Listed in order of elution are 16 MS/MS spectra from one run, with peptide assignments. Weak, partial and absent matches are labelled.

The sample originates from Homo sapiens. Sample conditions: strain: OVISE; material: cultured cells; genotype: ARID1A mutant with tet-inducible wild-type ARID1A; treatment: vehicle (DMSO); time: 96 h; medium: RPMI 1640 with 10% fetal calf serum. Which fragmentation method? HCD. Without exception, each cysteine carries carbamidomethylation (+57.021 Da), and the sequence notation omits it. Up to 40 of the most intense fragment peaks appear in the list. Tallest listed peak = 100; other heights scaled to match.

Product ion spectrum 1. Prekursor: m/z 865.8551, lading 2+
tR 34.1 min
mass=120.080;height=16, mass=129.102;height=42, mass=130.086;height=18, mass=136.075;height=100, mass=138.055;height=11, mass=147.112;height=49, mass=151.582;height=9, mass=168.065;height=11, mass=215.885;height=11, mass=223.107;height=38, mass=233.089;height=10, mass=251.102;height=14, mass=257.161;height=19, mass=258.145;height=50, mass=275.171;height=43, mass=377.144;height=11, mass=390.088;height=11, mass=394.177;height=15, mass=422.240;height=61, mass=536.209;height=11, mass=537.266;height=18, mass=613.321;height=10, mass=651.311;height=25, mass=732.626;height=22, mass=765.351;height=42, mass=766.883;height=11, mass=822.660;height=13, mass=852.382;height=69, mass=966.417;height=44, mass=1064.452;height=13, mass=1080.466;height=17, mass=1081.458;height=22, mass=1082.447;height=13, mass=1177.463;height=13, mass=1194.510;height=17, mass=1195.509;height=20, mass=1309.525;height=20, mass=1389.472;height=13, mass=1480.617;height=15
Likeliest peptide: YSGNN[Deamidated]NNNSNNDFQK, 30% / YSGNNN[Deamidated]NNSNNDFQK, 30% / YSGNNNN[Deamidated]NSNNDFQK, 25% / YSGN[Deamidated]NNNNSNNDFQK, 5%
The fragments leave the site open.
Protein: Thyroid hormone receptor-associated protein 3 (THRAP3, Q9Y2W1)
Location: 848-862
Organism: Homo sapiens
Neutral mass: 1729.696 Da
Assigned peaks, taking the likeliest candidate: 147.11 = y1+, 275.17 = y2+, 422.24 = y3+, 537.27 = y4+, 651.31 = y5+, 765.35 = y6+, 852.38 = y7+, 966.42 = y8+, 1080.47 = y9+, 1194.51 = y10+, 1309.53 = y11+, 1480.62 = y13+, 251.10 = b2+, 129.10 = y1-H2O+, 130.09 = y1-NH3+, 257.16 = y2-H2O+, 258.15 = y2-NH3+, 233.09 = b2-H2O+, 223.11 = a2+, 377.14 = internal-NDF, 120.08 = Imm-F, 136.08 = Imm-Y, 1195.51 = y10+ 13C

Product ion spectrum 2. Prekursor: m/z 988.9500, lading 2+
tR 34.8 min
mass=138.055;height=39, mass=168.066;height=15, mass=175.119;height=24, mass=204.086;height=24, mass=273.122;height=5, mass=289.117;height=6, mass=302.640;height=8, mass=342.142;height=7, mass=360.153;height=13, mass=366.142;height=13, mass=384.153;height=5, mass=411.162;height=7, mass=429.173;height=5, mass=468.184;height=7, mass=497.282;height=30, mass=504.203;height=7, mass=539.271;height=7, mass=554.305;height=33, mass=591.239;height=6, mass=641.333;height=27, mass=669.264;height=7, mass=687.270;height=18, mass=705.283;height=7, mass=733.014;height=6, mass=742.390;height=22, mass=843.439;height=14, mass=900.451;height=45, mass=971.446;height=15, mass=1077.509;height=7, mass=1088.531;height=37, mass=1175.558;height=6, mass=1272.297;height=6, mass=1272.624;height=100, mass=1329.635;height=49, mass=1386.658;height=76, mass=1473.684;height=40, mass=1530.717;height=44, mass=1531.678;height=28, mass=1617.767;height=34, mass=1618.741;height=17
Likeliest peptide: SSGGASGSGGPSTSGTTSGPGPAR, 99%
Modifications: none
Protein: Protein FosB (FOSB, P53539)
Location: 113-136
Organism: Homo sapiens
Neutral mass: 1975.885 Da
Assigned peaks: 175.12 = y1+, 497.28 = y5+, 554.31 = y6+, 641.33 = y7+, 742.39 = y8+, 843.44 = y9+, 900.45 = y10+, 1088.53 = y12+, 1175.56 = y13+, 1272.62 = y14+, 1329.64 = y15+, 1386.66 = y16+, 1473.68 = y17+, 1530.72 = y18+, 1617.77 = y19+, 289.12 = b4+, 360.15 = b5+, 504.20 = b7+, 591.24 = b8+, 705.28 = b10+, 342.14 = b5-H2O+, 429.17 = b6-H2O+, 687.27 = b10-H2O+, 273.12 = internal-SGGA

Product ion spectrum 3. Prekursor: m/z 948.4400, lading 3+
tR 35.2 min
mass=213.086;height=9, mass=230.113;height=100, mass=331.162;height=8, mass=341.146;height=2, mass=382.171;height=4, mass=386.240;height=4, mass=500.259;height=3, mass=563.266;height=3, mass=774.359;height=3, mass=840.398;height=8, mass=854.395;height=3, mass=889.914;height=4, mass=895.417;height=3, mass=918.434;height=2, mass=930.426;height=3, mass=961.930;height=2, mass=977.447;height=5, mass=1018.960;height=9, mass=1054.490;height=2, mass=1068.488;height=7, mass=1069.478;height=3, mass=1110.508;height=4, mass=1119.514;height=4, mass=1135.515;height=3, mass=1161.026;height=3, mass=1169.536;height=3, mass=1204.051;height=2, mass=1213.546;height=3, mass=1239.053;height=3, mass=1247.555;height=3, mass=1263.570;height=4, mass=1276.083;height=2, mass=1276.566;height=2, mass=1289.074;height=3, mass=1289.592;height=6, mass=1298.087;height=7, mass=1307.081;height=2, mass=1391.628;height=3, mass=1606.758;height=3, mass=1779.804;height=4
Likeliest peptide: TQNRPQDHSAQQTNTAGSNVTTSSTPN with an M+1 precursor, 70% / TQNRPQDHSAQQTNTAGSN[Deamidated]VTTSSTPN, 15%
Protein: Ubiquilin-1 (UBQLN1, Q9UMX0)
Location: 108-134
Organism: Homo sapiens
Neutral mass: 2842.298 Da (M+1 peak)
Assigned peaks, taking the likeliest candidate: 331.16 = y3+, 230.11 = b2+, 500.26 = b4+, 840.40 = b7+, 977.45 = b8+, 1135.52 = b10+, 1263.57 = b11+, 1391.63 = b12+, 1606.76 = b14+, 854.40 = b15++, 889.91 = b16++, 918.43 = b17++, 961.93 = b18++, 1018.96 = b19++, 1068.49 = b20++, 1169.54 = b22++, 1307.08 = b25++, 213.09 = b2-NH3+, 1110.51 = b21-NH3++, 1161.03 = b22-NH3++, 1204.05 = b23-H2O++, 1247.56 = b24-H2O++, 1298.09 = b25-H2O++, 341.15 = internal-PQD

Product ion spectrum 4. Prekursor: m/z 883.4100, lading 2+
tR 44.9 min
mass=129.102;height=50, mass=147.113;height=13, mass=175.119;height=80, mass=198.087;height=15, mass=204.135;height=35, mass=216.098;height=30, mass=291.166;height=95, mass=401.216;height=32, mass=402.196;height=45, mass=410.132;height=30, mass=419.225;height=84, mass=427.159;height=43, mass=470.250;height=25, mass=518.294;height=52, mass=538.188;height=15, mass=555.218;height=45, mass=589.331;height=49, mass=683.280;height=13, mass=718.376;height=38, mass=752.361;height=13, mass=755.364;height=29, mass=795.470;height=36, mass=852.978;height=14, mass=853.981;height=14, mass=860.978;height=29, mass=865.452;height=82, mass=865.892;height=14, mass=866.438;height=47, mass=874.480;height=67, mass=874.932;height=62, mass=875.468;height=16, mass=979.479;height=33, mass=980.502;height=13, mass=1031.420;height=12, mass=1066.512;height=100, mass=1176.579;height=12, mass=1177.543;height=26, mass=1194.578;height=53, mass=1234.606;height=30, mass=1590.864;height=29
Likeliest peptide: QSNNQQSNFEAVQSGK, 99%
Modifications: none
Protein: GRB10-interacting GYF protein 2 (GIGYF2, Q6Y7W6)
Location: 1247-1262
Organism: Homo sapiens
Neutral mass: 1764.805 Da
Assigned peaks: 147.11 = y1+, 204.14 = y2+, 291.17 = y3+, 419.23 = y4+, 518.29 = y5+, 589.33 = y6+, 718.38 = y7+, 865.45 = y8+, 979.48 = y9+, 1066.51 = y10+, 1194.58 = y11+, 216.10 = b2+, 129.10 = y1-H2O+, 401.22 = y4-H2O+, 402.20 = y4-NH3+, 1176.58 = y11-H2O+, 1177.54 = y11-NH3+, 198.09 = b2-H2O+, 427.16 = b4-NH3+, 555.22 = b5-NH3+, 683.28 = b6-NH3+, 1031.42 = b9-NH3+

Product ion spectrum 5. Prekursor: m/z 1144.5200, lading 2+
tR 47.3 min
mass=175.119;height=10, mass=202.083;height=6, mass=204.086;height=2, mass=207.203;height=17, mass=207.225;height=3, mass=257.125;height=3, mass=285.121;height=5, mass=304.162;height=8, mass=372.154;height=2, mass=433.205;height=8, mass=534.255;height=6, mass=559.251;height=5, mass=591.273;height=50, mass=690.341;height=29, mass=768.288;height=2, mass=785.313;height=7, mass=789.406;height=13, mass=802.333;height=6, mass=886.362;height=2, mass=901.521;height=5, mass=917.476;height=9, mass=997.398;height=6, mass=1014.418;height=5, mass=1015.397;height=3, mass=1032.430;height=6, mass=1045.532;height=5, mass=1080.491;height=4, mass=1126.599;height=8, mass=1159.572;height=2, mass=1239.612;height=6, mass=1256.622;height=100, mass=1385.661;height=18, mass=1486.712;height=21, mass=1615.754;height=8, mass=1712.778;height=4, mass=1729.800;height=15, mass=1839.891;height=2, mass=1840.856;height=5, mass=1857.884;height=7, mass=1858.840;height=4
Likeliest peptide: NSTQQNETEPNQQVVGTEER, 99%
Modifications: none
Protein: E3 ubiquitin-protein ligase HUWE1 (HUWE1, Q7Z6Z7)
Location: 742-761
Organism: Homo sapiens
Neutral mass: 2287.025 Da
Assigned peaks: 175.12 = y1+, 304.16 = y2+, 433.21 = y3+, 534.26 = y4+, 591.27 = y5+, 690.34 = y6+, 789.41 = y7+, 917.48 = y8+, 1045.53 = y9+, 1159.57 = y10+, 1256.62 = y11+, 1385.66 = y12+, 1486.71 = y13+, 1615.75 = y14+, 1729.80 = y15+, 1857.88 = y16+, 202.08 = b2+, 559.25 = b5+, 802.33 = b7+, 1032.43 = b9+, 1239.61 = y11-NH3+, 1712.78 = y15-NH3+, 1840.86 = y16-NH3+, 285.12 = b3-H2O+, 785.31 = b7-NH3+, 886.36 = b8-NH3+, 1014.42 = b9-H2O+, 1015.40 = b9-NH3+, 257.13 = internal-QQ, 372.15 = internal-QNE

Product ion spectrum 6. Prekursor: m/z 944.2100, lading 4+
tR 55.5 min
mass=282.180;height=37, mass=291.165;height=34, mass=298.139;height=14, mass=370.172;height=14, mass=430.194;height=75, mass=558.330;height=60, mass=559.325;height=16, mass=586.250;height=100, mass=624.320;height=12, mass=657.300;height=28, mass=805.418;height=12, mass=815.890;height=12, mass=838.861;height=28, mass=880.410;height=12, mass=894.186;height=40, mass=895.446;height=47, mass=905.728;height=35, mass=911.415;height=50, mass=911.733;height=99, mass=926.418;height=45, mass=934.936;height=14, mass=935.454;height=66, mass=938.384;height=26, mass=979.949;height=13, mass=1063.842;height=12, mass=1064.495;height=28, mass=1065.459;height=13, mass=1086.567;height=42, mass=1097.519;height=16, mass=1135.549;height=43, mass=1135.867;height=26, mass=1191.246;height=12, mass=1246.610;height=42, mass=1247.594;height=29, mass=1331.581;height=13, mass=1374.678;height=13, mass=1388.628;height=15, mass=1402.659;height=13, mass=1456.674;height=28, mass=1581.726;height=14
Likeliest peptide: NSPALTGNSQPQHQAAAAAAQQQQQCGGGGATKPAVSGK with an M+1 precursor, 25% / NSPALTGNSQPQHQAAAAAAQQ[Deamidated]QQQCGGGGATKPAVSGK, 10%
Neutral mass: 3772.811 Da (M+1 peak)
Assigned peaks, taking the likeliest candidate: 291.17 = y3+, 558.33 = y6+, 1086.57 = y13+, 1246.61 = y14+, 1374.68 = y15+, 815.89 = y17++, 1063.84 = y33+++, 1097.52 = y34+++, 1191.25 = y37+++, 370.17 = b4+, 934.94 = b20-H2O++, 935.45 = b20-NH3++, 282.18 = internal-PAL

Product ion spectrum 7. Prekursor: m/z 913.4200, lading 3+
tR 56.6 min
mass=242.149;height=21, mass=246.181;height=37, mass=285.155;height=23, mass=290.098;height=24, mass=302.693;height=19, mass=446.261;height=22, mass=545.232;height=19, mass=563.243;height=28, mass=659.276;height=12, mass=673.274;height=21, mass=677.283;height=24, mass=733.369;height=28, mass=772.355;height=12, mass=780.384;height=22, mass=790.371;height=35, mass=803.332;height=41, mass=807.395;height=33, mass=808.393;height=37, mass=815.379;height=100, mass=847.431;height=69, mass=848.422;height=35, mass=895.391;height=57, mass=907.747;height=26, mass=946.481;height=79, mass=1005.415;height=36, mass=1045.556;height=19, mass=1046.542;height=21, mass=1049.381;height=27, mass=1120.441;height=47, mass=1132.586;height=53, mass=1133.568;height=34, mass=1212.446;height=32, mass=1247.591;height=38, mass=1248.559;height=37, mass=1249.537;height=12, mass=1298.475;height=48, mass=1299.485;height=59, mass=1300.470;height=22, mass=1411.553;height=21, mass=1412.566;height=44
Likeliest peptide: SSDVTDREDDKNQDSVVNGTEAEVK with an M+1 precursor, 90%
Modifications: none
Protein: Striatin (STRN, O43815)
Location: 190-214
Organism: Homo sapiens
Neutral mass: 2737.238 Da (M+1 peak)
Assigned peaks: 246.18 = y2+, 446.26 = y4+, 733.37 = y7+, 847.43 = y8+, 946.48 = y9+, 1045.56 = y10+, 1132.59 = y11+, 1247.59 = y12+, 290.10 = b3+, 1005.42 = b9+, 1120.44 = b10+, 803.33 = b14++, 673.27 = b12-NH3++

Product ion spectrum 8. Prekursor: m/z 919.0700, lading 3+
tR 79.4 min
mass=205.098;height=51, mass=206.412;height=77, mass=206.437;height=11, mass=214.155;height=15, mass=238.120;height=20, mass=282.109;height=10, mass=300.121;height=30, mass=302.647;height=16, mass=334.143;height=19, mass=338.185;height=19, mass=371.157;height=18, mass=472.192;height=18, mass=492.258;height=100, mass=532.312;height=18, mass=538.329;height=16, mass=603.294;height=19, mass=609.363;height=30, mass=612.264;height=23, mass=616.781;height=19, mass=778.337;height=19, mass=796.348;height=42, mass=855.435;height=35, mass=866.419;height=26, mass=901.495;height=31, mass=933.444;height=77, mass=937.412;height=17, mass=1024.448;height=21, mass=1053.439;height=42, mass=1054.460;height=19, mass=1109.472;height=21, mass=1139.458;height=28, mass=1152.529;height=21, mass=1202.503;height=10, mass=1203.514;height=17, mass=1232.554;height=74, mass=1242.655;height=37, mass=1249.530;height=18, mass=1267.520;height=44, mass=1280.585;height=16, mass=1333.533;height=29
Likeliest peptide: SPGEGPSPSPMDQPSAPSDPTDQPPAAH with an M+1 precursor, 90%
Modifications: none
Protein: Extended synaptotagmin-1 (ESYT1, Q9BSJ8)
Location: 4-31
Organism: Homo sapiens
Neutral mass: 2754.188 Da (M+1 peak)
Assigned peaks: 492.26 = y5+, 933.44 = y9+, 1232.55 = y12+, 616.78 = y12++, 371.16 = b4+, 612.26 = b7+, 796.35 = b9+, 1024.45 = b11+, 1267.52 = b13+, 603.29 = y6-NH3+, 778.34 = b9-H2O+, 282.11 = internal-PSD-H2O, 300.12 = internal-PSD

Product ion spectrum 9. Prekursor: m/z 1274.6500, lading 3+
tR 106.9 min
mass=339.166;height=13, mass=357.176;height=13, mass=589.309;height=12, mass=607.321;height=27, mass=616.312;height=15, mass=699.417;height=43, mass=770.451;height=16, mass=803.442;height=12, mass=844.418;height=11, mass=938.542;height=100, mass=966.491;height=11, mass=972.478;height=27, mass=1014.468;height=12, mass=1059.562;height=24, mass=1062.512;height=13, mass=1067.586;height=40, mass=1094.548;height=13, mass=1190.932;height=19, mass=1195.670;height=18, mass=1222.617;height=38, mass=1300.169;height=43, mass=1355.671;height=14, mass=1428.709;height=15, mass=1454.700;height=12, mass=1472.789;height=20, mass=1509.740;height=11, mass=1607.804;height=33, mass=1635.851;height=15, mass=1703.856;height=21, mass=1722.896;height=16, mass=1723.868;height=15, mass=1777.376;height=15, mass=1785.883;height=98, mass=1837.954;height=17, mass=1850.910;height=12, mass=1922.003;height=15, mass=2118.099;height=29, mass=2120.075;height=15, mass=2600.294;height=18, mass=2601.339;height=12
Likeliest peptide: HIPTSAPVYQQPQQQPVAQSYGGYKEPAAPVSIQR with an M+1 precursor, 90%
Modifications: none
Protein: LIM and SH3 domain protein 1 (LASP1, Q14847)
Location: 163-197
Organism: Homo sapiens
Neutral mass: 3820.928 Da (M+1 peak)
Assigned peaks: 699.42 = y6+, 770.45 = y7+, 938.54 = y9+, 1067.59 = y10+, 1195.67 = y11+, 1472.79 = y14+, 1635.85 = y15+, 1722.90 = y16+, 1850.91 = y17+, 1922.00 = y18+, 2118.10 = y20+, 1059.56 = y20++, 1300.17 = y24++, 1509.74 = y27++, 1607.80 = y29++, 1785.88 = y33++, 1190.93 = y33+++, 607.32 = b6+, 803.44 = b8+, 966.49 = b9+, 1094.55 = b10+, 1222.62 = b11+, 1703.86 = b15+, 1355.67 = y25-NH3++, 1777.38 = y33-NH3++, 589.31 = b6-H2O+, 357.18 = internal-PTSA, 616.31 = internal-PVYQQ

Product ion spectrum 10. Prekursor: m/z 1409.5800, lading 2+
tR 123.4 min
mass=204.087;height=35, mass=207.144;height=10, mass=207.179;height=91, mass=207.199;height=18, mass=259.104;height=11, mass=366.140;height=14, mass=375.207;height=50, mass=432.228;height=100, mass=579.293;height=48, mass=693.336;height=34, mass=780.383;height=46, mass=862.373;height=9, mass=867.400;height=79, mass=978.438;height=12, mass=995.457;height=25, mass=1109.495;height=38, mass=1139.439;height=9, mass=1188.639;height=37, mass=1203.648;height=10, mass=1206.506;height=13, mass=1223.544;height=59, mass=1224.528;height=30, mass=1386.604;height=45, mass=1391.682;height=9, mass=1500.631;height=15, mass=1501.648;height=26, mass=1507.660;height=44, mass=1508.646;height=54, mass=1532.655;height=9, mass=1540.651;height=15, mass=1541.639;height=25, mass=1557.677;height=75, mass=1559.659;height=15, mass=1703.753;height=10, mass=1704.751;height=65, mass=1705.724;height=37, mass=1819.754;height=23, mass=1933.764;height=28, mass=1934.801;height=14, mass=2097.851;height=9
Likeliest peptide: GSNFGGGGSYN[Deamidated]DFGNYNNQSSNFGPMK, 95%
Modifications: deamidation on N11
Neutral mass: 2817.145 Da
Assigned peaks: 375.21 = y3+, 432.23 = y4+, 579.29 = y5+, 693.34 = y6+, 780.38 = y7+, 867.40 = y8+, 995.46 = y9+, 1109.50 = y10+, 1223.54 = y11+, 1386.60 = y12+, 1500.63 = y13+, 1557.68 = y14+, 1704.75 = y15+, 1819.75 = y16+, 1934.80 = y17+, 2097.85 = y18+, 259.10 = b3+, 978.44 = y9-NH3+, 1206.51 = y11-NH3+, 1540.65 = y14-NH3+, 1933.76 = b19-H2O+

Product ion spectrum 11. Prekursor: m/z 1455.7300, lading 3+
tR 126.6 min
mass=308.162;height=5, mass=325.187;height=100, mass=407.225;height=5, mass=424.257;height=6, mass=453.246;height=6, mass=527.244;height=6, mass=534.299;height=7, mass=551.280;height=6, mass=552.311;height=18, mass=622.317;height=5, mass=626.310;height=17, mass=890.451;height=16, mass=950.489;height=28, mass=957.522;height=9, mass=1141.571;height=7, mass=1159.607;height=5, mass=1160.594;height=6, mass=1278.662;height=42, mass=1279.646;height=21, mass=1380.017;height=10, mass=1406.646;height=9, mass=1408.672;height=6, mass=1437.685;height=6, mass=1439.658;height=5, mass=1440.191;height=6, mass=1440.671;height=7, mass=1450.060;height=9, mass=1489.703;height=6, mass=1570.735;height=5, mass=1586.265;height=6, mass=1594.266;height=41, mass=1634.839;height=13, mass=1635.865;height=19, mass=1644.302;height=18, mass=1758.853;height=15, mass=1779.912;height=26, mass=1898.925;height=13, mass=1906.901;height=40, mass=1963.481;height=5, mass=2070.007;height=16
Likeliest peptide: QVPVQPEATQVPLVSSTSEGYTASQPLYQPSHATEQRPQK with an M+1 precursor, 45% / QVPVQPEATQVPLVSSTSEGYTASQ[Deamidated]PLYQPSHATEQRPQK, 10%
Neutral mass: 4364.168 Da (M+1 peak)
Assigned peaks, taking the likeliest candidate: 957.52 = y8+, 1278.66 = y11+, 1779.91 = y15+, 890.45 = y15++, 1439.66 = y26++, 1594.27 = y29++, 325.19 = b3+, 424.26 = b4+, 552.31 = b5+, 950.49 = b9+, 1634.84 = y30-H2O++, 308.16 = b3-NH3+, 407.23 = b4-NH3+, 534.30 = b5-H2O+, 1159.61 = b11-H2O+, 1160.59 = b11-NH3+, 527.24 = internal-PEATQ, 551.28 = internal-PVQPE, 622.32 = internal-PVQPEA, 626.31 = internal-PEATQV

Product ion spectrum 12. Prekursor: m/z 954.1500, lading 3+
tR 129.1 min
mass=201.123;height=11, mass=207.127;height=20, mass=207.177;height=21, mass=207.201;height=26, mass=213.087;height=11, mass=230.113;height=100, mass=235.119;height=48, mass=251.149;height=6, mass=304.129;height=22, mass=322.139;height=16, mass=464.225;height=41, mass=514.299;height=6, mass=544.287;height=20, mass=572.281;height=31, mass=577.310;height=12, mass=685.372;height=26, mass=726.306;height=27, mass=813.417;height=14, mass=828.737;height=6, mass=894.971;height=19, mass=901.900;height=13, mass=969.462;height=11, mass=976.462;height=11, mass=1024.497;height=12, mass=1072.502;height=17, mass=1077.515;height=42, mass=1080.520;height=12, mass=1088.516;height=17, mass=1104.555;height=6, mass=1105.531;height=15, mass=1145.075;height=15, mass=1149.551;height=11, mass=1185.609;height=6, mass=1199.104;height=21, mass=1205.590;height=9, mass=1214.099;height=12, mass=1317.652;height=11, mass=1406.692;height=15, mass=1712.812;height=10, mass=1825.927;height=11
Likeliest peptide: ASYIHLQGSDLRPQFHQFTAVPHPN, 90%
Modifications: none
Protein: Serine/threonine-protein phosphatase 5 (PPP5C, P53041)
Location: 459-483
Organism: Homo sapiens
Neutral mass: 2859.428 Da
Assigned peaks: 230.11 = y2+, 464.23 = y4+, 894.97 = y15++, 1024.50 = y18++, 1145.08 = y20++, 322.14 = b3+, 572.28 = b5+, 685.37 = b6+, 813.42 = b7+, 1072.50 = b10+, 1199.10 = b21++, 213.09 = y2-NH3+, 304.13 = b3-H2O+, 1105.53 = b19-NH3++, 544.29 = a5+, 235.12 = internal-PH, 251.15 = internal-IH

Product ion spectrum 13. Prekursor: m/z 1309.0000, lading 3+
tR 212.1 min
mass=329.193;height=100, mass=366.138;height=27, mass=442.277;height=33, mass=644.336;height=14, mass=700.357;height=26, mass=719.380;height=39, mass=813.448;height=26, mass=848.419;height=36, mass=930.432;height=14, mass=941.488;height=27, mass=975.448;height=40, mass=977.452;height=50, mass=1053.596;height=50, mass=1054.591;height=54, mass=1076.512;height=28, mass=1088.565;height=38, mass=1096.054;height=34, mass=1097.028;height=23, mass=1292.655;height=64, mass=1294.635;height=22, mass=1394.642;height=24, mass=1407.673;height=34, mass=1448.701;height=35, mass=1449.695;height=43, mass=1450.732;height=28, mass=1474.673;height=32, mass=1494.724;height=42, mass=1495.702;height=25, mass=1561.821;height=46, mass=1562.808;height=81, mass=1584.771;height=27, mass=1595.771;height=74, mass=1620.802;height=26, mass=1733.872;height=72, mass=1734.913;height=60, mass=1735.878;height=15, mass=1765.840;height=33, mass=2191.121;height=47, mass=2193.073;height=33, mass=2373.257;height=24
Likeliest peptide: ILIATGGMPSTPHESQIPGASLGITSDGFFQLEELPGR with an M+1 precursor, 90%
Modifications: none
Protein: Glutathione reductase, mitochondrial (GSR, P00390)
Location: 196-233
Organism: Homo sapiens
Neutral mass: 3923.978 Da (M+1 peak)
Assigned peaks: 329.19 = y3+, 442.28 = y4+, 700.36 = y6+, 813.45 = y7+, 941.49 = y8+, 1088.57 = y9+, 1292.66 = y11+, 1407.67 = y12+, 1494.72 = y13+, 1595.77 = y14+, 2191.12 = y21+, 1096.05 = y21++, 1620.80 = b16+, 1733.87 = b17+

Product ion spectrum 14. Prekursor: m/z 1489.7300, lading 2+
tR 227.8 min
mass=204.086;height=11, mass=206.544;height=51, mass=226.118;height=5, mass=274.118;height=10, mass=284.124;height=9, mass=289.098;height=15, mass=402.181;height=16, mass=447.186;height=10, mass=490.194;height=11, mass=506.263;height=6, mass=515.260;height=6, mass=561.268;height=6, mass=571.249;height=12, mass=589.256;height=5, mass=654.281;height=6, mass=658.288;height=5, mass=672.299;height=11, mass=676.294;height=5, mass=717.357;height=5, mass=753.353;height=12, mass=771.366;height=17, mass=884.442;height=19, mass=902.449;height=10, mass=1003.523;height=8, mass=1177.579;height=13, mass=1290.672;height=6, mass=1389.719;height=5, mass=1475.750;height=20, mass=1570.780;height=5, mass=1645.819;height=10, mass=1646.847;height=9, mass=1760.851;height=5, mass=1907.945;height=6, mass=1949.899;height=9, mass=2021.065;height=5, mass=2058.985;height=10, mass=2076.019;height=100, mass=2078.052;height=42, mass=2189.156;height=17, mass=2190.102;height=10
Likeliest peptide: SWTDVSLLPAFDAVGQLSSGTKPNPQVY with an M+1 precursor, 90%
Modifications: none
Protein: 2'-5'-oligoadenylate synthase 3 (OAS3, Q9Y6K5)
Location: 539-566
Organism: Homo sapiens
Neutral mass: 2977.445 Da (M+1 peak)
Assigned peaks: 506.26 = y4+, 717.36 = y6+, 1003.52 = y9+, 1177.58 = y11+, 1290.67 = y12+, 1475.75 = y14+, 1760.85 = y17+, 1907.95 = y18+, 2076.02 = y20+, 2189.16 = y21+, 274.12 = b2+, 490.19 = b4+, 589.26 = b5+, 676.29 = b6+, 902.45 = b8+, 2058.99 = y20-NH3+, 571.25 = b5-H2O+, 658.29 = b6-H2O+, 771.37 = b7-H2O+, 884.44 = b8-H2O+, 1389.72 = b27-H2O++, 561.27 = a5+, 226.12 = internal-PQ

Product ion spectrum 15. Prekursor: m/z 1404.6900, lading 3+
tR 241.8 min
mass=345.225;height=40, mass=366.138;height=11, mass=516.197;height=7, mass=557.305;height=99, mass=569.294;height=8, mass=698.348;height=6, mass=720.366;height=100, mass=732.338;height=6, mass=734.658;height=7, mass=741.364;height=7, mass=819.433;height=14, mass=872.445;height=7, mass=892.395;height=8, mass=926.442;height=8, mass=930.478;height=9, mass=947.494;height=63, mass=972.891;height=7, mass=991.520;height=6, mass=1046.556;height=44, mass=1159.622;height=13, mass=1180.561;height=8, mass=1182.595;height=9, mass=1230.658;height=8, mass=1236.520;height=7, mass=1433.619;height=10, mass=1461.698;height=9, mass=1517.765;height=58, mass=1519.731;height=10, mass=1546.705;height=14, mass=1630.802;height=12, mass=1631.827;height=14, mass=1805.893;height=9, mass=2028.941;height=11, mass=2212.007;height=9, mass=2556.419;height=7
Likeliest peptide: SIGETVEEVTDSGFLGTTPTLSCSLLGDDALVQVYPDGIR, 60%
Neutral mass: 4211.048 Da
Assigned peaks: 345.23 = y3+, 557.31 = y5+, 720.37 = y6+, 819.43 = y7+, 947.49 = y8+, 1046.56 = y9+, 1517.77 = y14+, 930.48 = y8-NH3+, 569.29 = b6-H2O+, 926.44 = b9-H2O+, 1433.62 = b14-H2O+, 1546.71 = b15-H2O+

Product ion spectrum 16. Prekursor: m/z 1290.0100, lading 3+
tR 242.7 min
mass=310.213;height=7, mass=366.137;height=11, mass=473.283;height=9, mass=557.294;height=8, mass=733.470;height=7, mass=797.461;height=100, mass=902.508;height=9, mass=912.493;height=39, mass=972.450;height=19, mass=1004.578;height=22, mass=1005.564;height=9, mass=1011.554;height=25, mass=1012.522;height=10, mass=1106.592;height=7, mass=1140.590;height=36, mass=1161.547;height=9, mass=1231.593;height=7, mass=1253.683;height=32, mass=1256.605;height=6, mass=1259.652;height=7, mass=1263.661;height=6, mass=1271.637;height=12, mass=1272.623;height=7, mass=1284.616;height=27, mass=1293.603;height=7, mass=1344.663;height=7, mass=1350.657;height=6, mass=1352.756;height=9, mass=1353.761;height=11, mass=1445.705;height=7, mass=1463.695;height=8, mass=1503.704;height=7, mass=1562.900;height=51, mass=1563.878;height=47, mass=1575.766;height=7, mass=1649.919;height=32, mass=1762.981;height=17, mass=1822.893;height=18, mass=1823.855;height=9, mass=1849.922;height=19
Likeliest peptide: GLGGGYGGASGMGGITAVTVNQSLLSPLVLEVDPNIQAVR, 90%
Modifications: none
Protein: Keratin, type II cytoskeletal 8 (KRT8, P05787)
Location: 49-88
Organism: Homo sapiens
Neutral mass: 3867.008 Da
Assigned peaks: 473.28 = y4+, 797.46 = y7+, 912.49 = y8+, 1011.55 = y9+, 1140.59 = y10+, 1253.68 = y11+, 1352.76 = y12+, 1562.90 = y14+, 1649.92 = y15+, 1762.98 = y16+, 1293.60 = b16+, 1463.70 = b18+, 1445.71 = b18-H2O+, 310.21 = internal-PLV, 1353.76 = y12+ 13C